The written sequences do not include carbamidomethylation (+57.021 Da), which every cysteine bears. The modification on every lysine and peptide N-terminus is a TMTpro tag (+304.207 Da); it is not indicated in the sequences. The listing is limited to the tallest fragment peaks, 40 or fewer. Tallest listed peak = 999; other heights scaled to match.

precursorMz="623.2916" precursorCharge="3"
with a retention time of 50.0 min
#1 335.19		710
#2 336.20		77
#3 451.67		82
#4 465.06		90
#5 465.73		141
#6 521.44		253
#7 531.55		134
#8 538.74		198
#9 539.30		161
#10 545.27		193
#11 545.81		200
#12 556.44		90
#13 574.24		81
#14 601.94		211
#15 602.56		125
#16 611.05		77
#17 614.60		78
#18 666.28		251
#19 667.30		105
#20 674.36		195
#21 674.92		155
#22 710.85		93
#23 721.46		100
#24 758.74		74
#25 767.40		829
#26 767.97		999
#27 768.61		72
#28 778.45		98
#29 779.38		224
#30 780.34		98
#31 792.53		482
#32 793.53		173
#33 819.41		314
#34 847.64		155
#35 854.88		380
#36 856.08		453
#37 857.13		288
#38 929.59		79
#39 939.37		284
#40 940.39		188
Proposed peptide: TDSLAHCISEDCR
Assignment confidence: 99%
Mods: only the fixed ones
Molecular formula: C68[13C]7H123N21[15N]2O28S2
Calculated monoisotopic mass: 1866.8525 Da
Precursor error: +0.3 ppm
Share of listed intensity explained: 53%
Cleavages seen: 8 of 12
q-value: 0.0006
Protein match: ADP-ribose glycohydrolase OARD1 (Oard1, Q8R5F3)
Precursor neutral mass: 1866.853 Da
Residues whose order the peaks leave open: T1-D2, S3-L4, S9-D11
Matched peaks:
#1 335.19		710 "y2"
#2 336.20		77 "none"
#3 451.67		82 "none"
#4 465.06		90 "none"
#5 465.73		141 "none"
#6 521.44		253 "b2"
#7 531.55		134 "none"
#8 538.74		198 "y8++"
#9 539.30		161 "none"
#10 545.27		193 "b7++"
#11 545.81		200 "none"
#12 556.44		90 "none"
#13 574.24		81 "y9++"
#14 601.94		211 "b8++"
#15 602.56		125 "none"
#16 611.05		77 "none"
#17 614.60		78 "none"
#18 666.28		251 "y5"
#19 667.30		105 "y5 isotope"
#20 674.36		195 "y11++"
#21 674.92		155 "none"
#22 710.85		93 "none"
#23 721.46		100 "b4"
#24 758.74		74 "none"
#25 767.40		829 "b11++"
#26 767.97		999 "none"
#27 768.61		72 "none"
#28 778.45		98 "none"
#29 779.38		224 "y6"
#30 780.34		98 "y6 isotope"
#31 792.53		482 "b5"
#32 793.53		173 "b5 isotope"
#33 819.41		314 "none"
#34 847.64		155 "b12++"
#35 854.88		380 "none"
#36 856.08		453 "none"
#37 857.13		288 "none"
#38 929.59		79 "b6"
#39 939.37		284 "y7"
#40 940.39		188 "y7 isotope"

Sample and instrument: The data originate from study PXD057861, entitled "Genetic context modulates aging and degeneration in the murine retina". Source species: Mus musculus. The sample: material: retina; mixed conditions: nine mouse strains at 4, 12 and 18 months, both sexes, plus pooled carrier channel. Digestion: trypsin. The spectra come from Orbitrap Eclipse, and fragmentation was by CID. Low-resolution MS/MS; allow 0.5 m/z on fragment masses.